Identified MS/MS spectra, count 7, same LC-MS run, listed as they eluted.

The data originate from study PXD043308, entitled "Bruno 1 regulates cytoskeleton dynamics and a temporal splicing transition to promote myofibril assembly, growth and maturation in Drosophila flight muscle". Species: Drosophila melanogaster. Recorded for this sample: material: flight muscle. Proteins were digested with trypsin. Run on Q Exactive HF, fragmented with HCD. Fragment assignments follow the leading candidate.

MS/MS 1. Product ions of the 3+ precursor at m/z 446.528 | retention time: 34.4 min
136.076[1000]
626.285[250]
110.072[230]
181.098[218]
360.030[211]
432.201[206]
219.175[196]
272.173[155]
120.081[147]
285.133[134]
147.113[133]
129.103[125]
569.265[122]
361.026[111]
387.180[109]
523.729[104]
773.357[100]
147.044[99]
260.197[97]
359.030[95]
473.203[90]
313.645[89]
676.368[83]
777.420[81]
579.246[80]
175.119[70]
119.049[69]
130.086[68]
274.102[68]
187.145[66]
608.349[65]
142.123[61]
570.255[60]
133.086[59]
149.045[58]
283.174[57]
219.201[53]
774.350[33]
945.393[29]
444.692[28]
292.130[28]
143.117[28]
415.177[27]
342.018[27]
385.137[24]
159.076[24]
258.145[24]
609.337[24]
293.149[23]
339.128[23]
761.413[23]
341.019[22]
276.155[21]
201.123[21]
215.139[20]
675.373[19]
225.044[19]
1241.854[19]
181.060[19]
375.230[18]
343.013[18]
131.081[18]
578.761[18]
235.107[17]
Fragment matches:
y(1)	175.119
y(2)	272.173
y(3)	432.201
y(4)	569.265
y(4)^2	285.133
y(5)	626.285
y(5)^2	313.645
y(6)	773.357
y(6)^2	387.180
y(7)^2	444.692
y(8)	945.393
y(8)^2	473.203
y(9)^2	523.729
b(2)	292.130
y(3)-NH3	415.177
y(10)-NH3^2	579.246
int TG-CO	131.081
int TG	159.076
int TGD	274.102
imm. H	110.072
imm. F	120.081
imm. Y	136.076
Suggested sequence: YQTGDFGHC[Carbamidomethyl]PR - very high, 99%

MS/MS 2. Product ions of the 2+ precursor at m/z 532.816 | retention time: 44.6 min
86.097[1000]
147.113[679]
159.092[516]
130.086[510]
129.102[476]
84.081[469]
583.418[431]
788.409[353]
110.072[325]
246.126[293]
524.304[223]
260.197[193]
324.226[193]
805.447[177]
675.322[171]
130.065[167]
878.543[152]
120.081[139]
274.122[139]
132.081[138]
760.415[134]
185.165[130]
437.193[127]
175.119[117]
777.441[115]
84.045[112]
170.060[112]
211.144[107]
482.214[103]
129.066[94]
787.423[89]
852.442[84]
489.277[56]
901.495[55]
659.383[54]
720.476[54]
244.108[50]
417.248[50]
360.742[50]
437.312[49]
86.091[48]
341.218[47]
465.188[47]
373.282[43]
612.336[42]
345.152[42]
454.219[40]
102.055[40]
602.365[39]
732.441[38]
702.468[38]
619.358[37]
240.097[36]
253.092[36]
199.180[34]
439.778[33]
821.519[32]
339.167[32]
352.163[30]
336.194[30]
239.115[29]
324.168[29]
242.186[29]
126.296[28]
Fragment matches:
y(1)	147.113
y(2)	260.197
y(3)	373.282
y(5)	583.418
y(6)	720.476
y(6)^2	360.742
y(7)	821.519
y(8)	878.543
y(8)^2	439.778
b(2)	244.108
b(3)	345.152
b(4)	482.214
y(1)-H2O	129.102
y(1)-NH3	130.086
y(2)-H2O	242.186
b(7)-H2O	787.423
a(4)	454.219
precursor-NH3^2	524.304
int PL	211.144
int TH	239.115
int PLL	324.226
int PLLI	437.312
imm. K-NH3	84.081
imm. L/I	86.097
imm. H	110.072
imm. W	159.092
Suggested sequence: WGTHPLLIK - very high, 99%

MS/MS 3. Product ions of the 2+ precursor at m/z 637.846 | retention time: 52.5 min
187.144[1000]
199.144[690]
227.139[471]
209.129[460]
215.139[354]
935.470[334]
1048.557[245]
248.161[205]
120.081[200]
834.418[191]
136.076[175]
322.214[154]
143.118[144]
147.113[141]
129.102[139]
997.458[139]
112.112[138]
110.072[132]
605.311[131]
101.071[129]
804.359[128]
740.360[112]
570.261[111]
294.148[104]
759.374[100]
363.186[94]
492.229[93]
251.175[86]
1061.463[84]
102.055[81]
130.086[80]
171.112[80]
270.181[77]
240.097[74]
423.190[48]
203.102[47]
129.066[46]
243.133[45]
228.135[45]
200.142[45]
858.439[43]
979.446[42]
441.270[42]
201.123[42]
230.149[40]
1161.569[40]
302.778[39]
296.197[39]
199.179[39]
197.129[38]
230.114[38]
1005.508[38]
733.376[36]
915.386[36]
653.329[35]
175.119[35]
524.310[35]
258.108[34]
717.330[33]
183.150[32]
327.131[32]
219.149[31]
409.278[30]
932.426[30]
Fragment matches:
y(1)	175.119
y(7)	759.374
y(8)	858.439
y(9)	1005.508
b(2)	171.112
b(3)	270.181
a(2)	143.118
imm. E	102.055
imm. F	120.081
Suggested sequence: GIVFVNGENLGR - high, 90%

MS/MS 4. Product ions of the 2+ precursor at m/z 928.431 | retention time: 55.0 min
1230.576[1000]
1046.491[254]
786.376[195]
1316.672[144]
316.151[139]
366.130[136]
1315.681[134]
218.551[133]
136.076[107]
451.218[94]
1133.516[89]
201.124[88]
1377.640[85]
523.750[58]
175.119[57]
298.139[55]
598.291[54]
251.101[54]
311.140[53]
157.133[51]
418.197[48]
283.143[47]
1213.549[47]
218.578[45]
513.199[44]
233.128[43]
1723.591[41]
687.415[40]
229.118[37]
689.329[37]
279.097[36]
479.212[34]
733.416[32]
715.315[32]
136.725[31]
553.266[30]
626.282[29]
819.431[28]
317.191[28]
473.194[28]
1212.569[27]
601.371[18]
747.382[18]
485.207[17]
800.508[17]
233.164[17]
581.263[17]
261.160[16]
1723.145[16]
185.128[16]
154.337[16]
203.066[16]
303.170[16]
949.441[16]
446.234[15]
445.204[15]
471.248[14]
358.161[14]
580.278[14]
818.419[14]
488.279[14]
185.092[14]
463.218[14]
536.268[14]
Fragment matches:
y(1)	175.119
y(3)	317.191
y(4)	446.234
y(6)	689.329
y(7)	786.376
y(8)	949.441
y(9)	1046.491
y(9)^2	523.750
y(10)	1133.516
y(11)	1230.576
y(12)	1377.640
b(2)	201.124
b(3)	316.151
b(4)	479.212
b(5)	626.282
y(11)-H2O	1212.569
y(11)-NH3	1213.549
b(3)-H2O	298.139
a(4)	451.218
a(5)	598.291
int PS	185.092
int SD	203.066
int DY-CO	251.101
int DY	279.097
int YF-CO	283.143
int YF	311.140
int SDY	366.130
int SDYF	513.199
imm. Y	136.076
Suggested sequence: LSDYFPSPYPNEEAAR - very high, 99%

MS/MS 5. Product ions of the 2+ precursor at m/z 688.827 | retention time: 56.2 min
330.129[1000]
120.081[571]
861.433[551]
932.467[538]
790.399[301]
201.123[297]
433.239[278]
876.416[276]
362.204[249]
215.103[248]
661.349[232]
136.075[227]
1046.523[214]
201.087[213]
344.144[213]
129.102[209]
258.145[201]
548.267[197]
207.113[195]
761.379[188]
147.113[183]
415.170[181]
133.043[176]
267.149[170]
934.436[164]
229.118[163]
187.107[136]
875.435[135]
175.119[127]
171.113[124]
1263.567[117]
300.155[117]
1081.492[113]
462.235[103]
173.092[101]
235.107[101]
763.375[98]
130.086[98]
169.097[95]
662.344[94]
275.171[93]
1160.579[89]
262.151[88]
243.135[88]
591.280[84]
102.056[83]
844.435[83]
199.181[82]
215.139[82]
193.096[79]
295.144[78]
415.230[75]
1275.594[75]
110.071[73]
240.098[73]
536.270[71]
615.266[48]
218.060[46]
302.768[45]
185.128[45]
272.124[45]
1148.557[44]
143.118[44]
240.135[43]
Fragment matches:
y(1)	147.113
y(3)	462.235
y(4)	591.280
y(6)	761.379
y(7)	876.416
y(9)	1046.523
y(11)	1263.567
b(2)	171.113
y(1)-H2O	129.102
y(1)-NH3	130.086
y(2)-H2O	258.145
a(2)	143.118
imm. E	102.056
imm. C(cam)	133.043
Suggested sequence: IGC[Carbamidomethyl]GIDGLEWEK - very high, 99%
Looks chimeric with: VDDLAAELDASQK, 2+, precursor 687.84. Ions: b(2) 215.103, y(2) 275.171, b(3) 330.129, y(3) 362.204, y(4) 433.239, y(5) 548.267, y(6) 661.349, y(7) 790.399, y(8) 861.433, y(9) 932.467, y(11) 1160.579

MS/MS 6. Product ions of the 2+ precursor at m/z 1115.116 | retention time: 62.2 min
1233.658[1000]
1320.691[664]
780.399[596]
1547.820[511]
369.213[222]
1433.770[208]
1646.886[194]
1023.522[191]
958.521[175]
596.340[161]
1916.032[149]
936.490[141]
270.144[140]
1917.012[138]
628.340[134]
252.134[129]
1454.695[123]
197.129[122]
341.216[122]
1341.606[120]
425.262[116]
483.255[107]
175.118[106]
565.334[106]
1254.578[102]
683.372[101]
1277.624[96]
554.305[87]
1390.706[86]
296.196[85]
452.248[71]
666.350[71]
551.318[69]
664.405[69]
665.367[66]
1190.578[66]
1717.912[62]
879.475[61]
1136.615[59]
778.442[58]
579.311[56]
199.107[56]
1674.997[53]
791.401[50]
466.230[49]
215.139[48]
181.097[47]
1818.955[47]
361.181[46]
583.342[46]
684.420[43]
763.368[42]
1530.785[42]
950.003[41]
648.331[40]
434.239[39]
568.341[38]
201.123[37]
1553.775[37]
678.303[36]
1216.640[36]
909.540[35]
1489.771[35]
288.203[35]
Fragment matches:
y(1)	175.118
y(2)	288.203
y(3)	425.262
y(4)	554.305
y(6)	780.399
y(7)	879.475
y(8)	936.490
y(9)	1023.522
y(10)	1136.615
y(11)	1233.658
y(12)	1320.691
y(13)	1433.770
y(14)	1547.820
y(15)	1646.886
y(16)	1717.912
y(17)	1818.955
y(18)	1916.032
y(18)^2	958.521
b(2)	215.139
b(6)	583.342
b(9)	909.540
y(6)-NH3	763.368
y(11)-NH3	1216.640
y(14)-NH3	1530.785
y(18)-NH3^2	950.003
b(2)-H2O	197.129
b(3)-H2O	296.196
b(6)-H2O	565.334
b(7)-H2O	664.405
b(8)-H2O	778.442
int PT-H2O	181.097
int PT	199.107
int TV	201.123
int PTA-H2O	252.134
int PTA	270.144
int VPTA	369.213
int PTAVN	483.255
int PISGVP	551.318
int PTAVNL	596.340
Suggested sequence: ITVPTAVNLSPISGVPEEHIR - very high, 99%

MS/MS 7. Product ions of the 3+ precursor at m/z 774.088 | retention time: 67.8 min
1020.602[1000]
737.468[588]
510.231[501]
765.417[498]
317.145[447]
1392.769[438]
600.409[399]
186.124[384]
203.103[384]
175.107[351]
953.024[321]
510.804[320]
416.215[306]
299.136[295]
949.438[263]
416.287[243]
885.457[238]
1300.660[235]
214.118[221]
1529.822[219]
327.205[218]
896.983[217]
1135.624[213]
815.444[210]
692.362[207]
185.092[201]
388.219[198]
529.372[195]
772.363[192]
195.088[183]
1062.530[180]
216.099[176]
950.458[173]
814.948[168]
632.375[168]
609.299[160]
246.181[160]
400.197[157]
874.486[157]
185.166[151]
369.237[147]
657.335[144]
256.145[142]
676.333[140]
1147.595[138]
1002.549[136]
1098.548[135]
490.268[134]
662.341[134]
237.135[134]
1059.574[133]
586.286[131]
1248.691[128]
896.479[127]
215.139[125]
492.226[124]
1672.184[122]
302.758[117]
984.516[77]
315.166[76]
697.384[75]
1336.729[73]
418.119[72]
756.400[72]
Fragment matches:
y(2)	246.181
y(4)	416.287
y(5)	529.372
y(6)	600.409
y(7)	737.468
y(7)^2	369.237
y(9)	1020.602
y(9)^2	510.804
y(10)	1135.624
y(13)	1392.769
y(14)	1529.822
y(14)^2	765.417
y(15)^2	814.948
y(16)^2	896.479
y(17)^2	953.024
y(18)^2	1002.549
y(19)^2	1059.574
b(2)	203.103
b(3)	317.145
b(4)	416.215
b(6)	692.362
b(12)	1300.660
b(2)-H2O	185.092
b(3)-H2O	299.136
a(2)	175.107
a(4)	388.219
int NV-CO	186.124
int HG	195.088
int NV	214.118
int TN	216.099
int VH	237.135
int TNV	315.166
int NVL	327.205
int YVH	400.197
int NVLY	490.268
int PWHALG	662.341
y(15)^2 M+1	815.444
y(16)^2 M+1	896.983
Suggested sequence: TTNVLYVHGSIDPWHALGLVK - very high, 99%